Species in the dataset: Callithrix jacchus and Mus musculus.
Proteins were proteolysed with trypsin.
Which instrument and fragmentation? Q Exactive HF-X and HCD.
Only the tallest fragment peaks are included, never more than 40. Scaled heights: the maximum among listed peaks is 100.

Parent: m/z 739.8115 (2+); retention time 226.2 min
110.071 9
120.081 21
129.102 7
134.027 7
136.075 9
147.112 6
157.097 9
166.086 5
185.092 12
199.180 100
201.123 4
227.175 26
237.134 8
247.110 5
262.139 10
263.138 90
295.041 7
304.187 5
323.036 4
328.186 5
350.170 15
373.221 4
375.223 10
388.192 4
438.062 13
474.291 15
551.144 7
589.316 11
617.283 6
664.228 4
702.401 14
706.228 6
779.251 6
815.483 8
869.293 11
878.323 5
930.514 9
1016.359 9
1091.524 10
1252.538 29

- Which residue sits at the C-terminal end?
  Phenylalanine (F)

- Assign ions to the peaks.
  263.138 (y2) | 120.081 (imm. F) | 350.170 (y3) | 869.293 (b6) | 110.071 (imm. H) | 136.075 (imm. Y) | 1016.359 (b7) | 237.134 (b2) | 706.228 (b5) | 166.086 (y1)

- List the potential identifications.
  VHC[Carboxymethyl]C[Carboxymethyl]FYFISPF
How sure: 99%
Lower-ranked matches: -